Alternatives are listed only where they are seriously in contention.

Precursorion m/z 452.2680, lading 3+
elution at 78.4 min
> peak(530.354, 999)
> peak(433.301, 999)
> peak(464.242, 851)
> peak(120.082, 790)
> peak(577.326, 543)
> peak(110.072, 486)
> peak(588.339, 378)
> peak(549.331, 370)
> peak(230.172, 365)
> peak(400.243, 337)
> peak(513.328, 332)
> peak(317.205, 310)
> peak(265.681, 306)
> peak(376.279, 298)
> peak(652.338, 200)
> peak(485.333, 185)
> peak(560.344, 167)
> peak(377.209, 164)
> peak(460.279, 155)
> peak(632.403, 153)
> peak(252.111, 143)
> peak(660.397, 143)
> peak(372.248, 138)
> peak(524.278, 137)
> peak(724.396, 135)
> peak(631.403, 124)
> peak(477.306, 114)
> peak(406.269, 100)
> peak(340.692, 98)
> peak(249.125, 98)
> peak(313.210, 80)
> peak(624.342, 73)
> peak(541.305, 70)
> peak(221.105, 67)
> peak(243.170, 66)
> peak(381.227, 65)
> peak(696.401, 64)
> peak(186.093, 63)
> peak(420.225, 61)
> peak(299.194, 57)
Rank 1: (+229.16)-SM(+15.99)LFTPGK(+229.16) (prob. 0.99)
Molecular formula: C56[13C]8H105N11[15N]2O16S
From protein: Methylenetetrahydrofolate reductase (Dhaf_0077, B8FY41)
Taxon: Desulfitobacterium hafniense
Precursor neutral mass: 1353.782 Da
Peptide ends: one end was not made by the enzyme
Peaks accounted for:
> peak(530.354, 999) y3
> peak(433.301, 999) y2
> peak(464.242, 851) b2
> peak(120.082, 790) imm(F)
> peak(577.326, 543) b3
> peak(110.072, 486) ?
> peak(588.339, 378) ?
> peak(549.331, 370) a3
> peak(230.172, 365) cleaved tag
> peak(400.243, 337) b2-CH4SO
> peak(513.328, 332) y3-NH3
> peak(317.205, 310) b1
> peak(265.681, 306) y3^2
> peak(376.279, 298) y1
> peak(652.338, 200) ?
> peak(485.333, 185) ?
> peak(560.344, 167) ?
> peak(377.209, 164) ?
> peak(460.279, 155) ?
> peak(632.403, 153) ?
> peak(252.111, 143) ?
> peak(660.397, 143) b4-CH4SO
> peak(372.248, 138) ?
> peak(524.278, 137) ?
> peak(724.396, 135) b4
> peak(631.403, 124) y4
> peak(477.306, 114) ?
> peak(406.269, 100) ?
> peak(340.692, 98) ?
> peak(249.125, 98) internal-FT
> peak(313.210, 80) ?
> peak(624.342, 73) ?
> peak(541.305, 70) ?
> peak(221.105, 67) ?
> peak(243.170, 66) ?
> peak(381.227, 65) y5-NH3^2
> peak(696.401, 64) a4
> peak(186.093, 63) ?
> peak(420.225, 61) ?
> peak(299.194, 57) ?

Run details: Organism of origin: Desulfitobacterium hafniense DCB-2. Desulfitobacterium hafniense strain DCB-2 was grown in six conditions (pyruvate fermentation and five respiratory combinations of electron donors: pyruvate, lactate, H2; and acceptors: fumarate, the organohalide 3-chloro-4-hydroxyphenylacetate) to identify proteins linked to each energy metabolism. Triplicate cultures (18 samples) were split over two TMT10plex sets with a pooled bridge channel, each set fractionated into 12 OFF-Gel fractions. Experimental condition: strain: DCB-2; material: cells; extract: OFF-Gel peptide fraction; fraction: 12. The proteins had been digested by trypsin. Note that the data were acquired on Orbitrap Fusion Lumos with HCD fragmentation.